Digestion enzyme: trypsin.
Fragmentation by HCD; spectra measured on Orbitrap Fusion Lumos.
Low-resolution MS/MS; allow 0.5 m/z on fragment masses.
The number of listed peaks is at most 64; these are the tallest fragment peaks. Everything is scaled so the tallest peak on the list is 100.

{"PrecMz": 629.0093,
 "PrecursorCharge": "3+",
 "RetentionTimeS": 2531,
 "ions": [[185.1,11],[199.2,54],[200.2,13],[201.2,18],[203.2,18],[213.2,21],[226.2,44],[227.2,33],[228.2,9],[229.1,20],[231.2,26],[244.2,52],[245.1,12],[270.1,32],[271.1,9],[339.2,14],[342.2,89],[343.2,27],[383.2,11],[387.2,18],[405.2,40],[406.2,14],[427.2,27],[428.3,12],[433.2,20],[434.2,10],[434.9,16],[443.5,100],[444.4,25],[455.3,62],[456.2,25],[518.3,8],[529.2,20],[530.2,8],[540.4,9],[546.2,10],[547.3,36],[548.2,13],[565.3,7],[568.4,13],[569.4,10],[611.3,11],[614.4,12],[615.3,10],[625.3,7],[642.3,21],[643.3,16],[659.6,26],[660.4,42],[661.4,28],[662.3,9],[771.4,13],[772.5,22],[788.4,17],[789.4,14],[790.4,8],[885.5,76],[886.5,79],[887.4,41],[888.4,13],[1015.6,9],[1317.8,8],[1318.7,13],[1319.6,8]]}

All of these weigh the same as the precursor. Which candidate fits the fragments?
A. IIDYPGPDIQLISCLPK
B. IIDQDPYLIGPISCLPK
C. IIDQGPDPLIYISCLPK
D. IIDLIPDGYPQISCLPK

D: IIDLIPDGYPQISCLPK. A count of matched b and y ions gives 11 for A, 7 for B, 7 for C and 14 for D.

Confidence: very high
Fragment annotation: [(244.2, "y2"), (547.3, "y5"), (660.4, "y6"), (788.4, "y7"), (885.5, "y8"), (443.5, "y8++"), (1317.8, "y12"), (659.6, "y12++"), (772.5, "y14++"), (886.5, "y16++"), (342.2, "b3"), (455.3, "b4"), (568.4, "b5"), (226.2, "y2-H2O"), (339.2, "y3-H2O"), (529.2, "y5-H2O"), (642.3, "y6-H2O"), (771.4, "y7-NH3"), (199.2, "a2"), (540.4, "a5 or b10-H2O++"), (456.2, "b4 isotope"), (548.2, "y5 isotope")]